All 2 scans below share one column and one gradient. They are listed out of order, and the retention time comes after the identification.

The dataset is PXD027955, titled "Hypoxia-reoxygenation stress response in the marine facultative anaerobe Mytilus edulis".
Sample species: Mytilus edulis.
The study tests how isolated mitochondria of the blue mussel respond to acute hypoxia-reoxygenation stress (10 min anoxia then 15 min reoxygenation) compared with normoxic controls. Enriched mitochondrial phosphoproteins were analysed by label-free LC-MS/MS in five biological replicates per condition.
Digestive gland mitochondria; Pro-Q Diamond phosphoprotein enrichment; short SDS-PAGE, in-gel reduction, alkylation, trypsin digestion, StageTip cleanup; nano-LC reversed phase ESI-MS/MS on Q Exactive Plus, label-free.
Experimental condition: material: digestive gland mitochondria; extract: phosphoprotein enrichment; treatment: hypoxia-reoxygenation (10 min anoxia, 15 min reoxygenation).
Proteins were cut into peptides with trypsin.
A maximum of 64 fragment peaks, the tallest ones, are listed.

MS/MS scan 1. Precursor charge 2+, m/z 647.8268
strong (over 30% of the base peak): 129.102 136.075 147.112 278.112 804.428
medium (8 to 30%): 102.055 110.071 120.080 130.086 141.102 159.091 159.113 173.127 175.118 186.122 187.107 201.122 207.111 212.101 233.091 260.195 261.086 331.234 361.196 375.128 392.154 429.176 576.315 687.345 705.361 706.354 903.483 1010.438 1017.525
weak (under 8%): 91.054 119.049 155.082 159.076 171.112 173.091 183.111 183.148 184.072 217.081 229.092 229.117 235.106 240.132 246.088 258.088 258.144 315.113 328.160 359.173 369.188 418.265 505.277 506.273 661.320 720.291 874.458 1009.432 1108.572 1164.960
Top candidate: YNNVVEAC[+71.0371]ALK
Chance of being right: 0.90
Next best: none
Interpreted peaks: imm. Y (136.08) | y1-18 (129.10) | y7 (804.43) | b2 (278.11) | y1 (147.11) | y6 (705.36) | b3 (392.15) | y5 (576.32) | y1-17 (130.09) | y9 (1017.53) | imm. E (102.06) | b2-17 (261.09) | y2 (260.20) | int(VE-28) (201.12) | y8 (903.48) | y3 (331.23) | b3-17 (375.13) | y6-18 (687.35) | int(VE) (229.12) | int(C[+71.0371]AL) (359.17) | int(NN) (229.09) | int(AC[+71.0371]) (246.09) | int(NNV) (328.16) | y4 (505.28)
tR = 58.7 min

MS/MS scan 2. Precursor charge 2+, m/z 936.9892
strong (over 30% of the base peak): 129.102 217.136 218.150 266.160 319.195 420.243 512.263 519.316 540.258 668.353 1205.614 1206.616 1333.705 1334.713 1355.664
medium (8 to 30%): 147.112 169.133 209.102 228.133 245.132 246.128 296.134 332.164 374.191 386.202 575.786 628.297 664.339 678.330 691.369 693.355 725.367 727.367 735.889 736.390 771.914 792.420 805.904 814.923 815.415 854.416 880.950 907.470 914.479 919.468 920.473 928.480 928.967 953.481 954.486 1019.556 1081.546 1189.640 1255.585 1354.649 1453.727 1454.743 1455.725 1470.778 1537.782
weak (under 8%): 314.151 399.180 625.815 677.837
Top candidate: IMSAHKGEVQC[+71.0371]VVTTAK
Chance of being right: 0.90
Next best: none
Interpreted peaks: y11+i (1206.62) | y11 (1205.61) | y4 (420.24) | b6 (668.35) | a5 (512.26) | b5 (540.26) | int(HK) (266.16) | y12+i (1334.71) | y3 (319.20) | a2 (217.14) | y12 (1333.71) | y5 (519.32) | y1-18 (129.10) | y2 (218.15) | y8 (920.47) | y13^2+i (736.39) | y13^2 (735.89) | b8 (854.42) | b2 (245.13) | b9+i (954.49) | b9 (953.48) | y13 (1470.78) | y15^2 (814.92) | b10 (1081.55) | b11 (1255.59) | parent-17^2 (928.48) | b13+i (1454.74) | b13 (1453.73) | y1 (147.11) | b13^2 (727.37) | b11^2 (628.30) | y9 (1019.56) | b3 (332.16) | b12 (1354.65) | int(AH) (209.10) | int(SAH) (296.13) | b7 (725.37) | int(VQ) (228.13) | y7 (792.42) | b3-18 (314.15) | b12^2 (677.84)
tR = 34.6 min